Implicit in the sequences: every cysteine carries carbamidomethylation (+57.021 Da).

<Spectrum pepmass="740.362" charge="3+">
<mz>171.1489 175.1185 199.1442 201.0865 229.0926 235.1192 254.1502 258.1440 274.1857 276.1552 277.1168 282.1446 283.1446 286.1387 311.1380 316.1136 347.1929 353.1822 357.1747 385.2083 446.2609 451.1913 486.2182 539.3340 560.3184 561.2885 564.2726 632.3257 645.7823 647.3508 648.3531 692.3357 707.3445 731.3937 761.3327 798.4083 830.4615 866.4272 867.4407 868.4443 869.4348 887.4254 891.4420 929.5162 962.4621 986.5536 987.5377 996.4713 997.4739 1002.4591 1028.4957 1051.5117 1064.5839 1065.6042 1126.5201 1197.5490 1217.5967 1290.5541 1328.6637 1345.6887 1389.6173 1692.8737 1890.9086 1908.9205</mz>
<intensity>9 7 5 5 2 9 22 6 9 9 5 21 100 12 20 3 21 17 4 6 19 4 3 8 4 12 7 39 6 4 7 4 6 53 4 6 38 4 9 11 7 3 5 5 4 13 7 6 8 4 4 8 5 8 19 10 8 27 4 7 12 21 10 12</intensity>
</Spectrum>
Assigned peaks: 276.1552 [y(2)], 347.1929 [y(3)], 446.2609 [y(4)], 561.2885 [y(5)], 632.3257 [y(6)], 731.3937 [y(7)], 830.4615 [y(8)], 929.5162 [y(9)], 986.5536 [y(10)], 1345.6887 [y(13)], 798.4083 [y(15)++], 1692.8737 [y(16)], 1908.9205 [y(18)], 1028.4957 [y(19)++], 311.1380 [b(2)], 761.3327 [b(6)], 1002.4591 [b(8)], 1290.5541 [b(11)], 645.7823 [b(11)++], 1389.6173 [b(12)], 887.4254 [b(16)++], 258.1440 [y(2)-H2O], 1328.6637 [y(13)-NH3], 1890.9086 [y(18)-H2O], 283.1446 [a(2)], 171.1489 [int(VV-CO)], 199.1442 [int(VV)], 201.0865 [int(AE)], 235.1192 [int(PH)], 277.1168 [int(FE)], 286.1387 [int(VAD)], 357.1747 [int(ADVA)], 385.2083 [int(VVAD)], 451.1913 [int(ESPH)]
First choice: YFESPHIQCAGVVVADVAEK
Chance of being right: 99%
Modifications: only the fixed ones; Monoisotopic mass: 2218.0729 Da; Observed mass: 2218.064 Da; Order not shown by the fragments: E3-S4, C9-A10, E19-K20

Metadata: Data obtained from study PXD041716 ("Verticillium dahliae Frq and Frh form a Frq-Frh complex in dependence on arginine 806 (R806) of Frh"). Sample: Verticillium dahliae JR2. The sample: strain: JR2; material: mycelium; medium: simulated xylem medium; time: 2 days; extract: GFP pull-down eluate. The sample was digested using trypsin. Analysis was carried out on Q Exactive HF. The peak lists were processed by MaxQuant, which moves fragments of known charge to their 1+ m/z.